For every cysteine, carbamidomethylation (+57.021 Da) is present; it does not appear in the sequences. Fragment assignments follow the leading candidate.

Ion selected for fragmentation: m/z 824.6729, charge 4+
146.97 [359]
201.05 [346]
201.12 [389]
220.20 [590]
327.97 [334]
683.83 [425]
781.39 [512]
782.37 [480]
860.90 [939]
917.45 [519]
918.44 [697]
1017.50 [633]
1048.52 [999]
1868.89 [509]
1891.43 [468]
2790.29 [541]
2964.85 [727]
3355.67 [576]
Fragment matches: [(860.90, "y15^2"), (917.45, "y16^2"), (1017.50, "y18^2"), (781.39, "b7"), (1048.52, "b10"), (918.44, "b9-17"), (201.12, "a2")]
Interpretation: DISTNHLPGLLTSLLGLRPECEQSALEGM[Oxidation]K (60%)

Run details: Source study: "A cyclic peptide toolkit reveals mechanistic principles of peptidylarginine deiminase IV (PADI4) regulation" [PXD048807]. Sample: Mus musculus. The sample: strain: E14 mouse embryonic stem cells; material: cell lysate; genotype: stable expression of human PADI4; extract: cyclic peptide pull-down. Proteins were cut into peptides with trypsin. Spectra were recorded on Q Exactive using HCD fragmentation.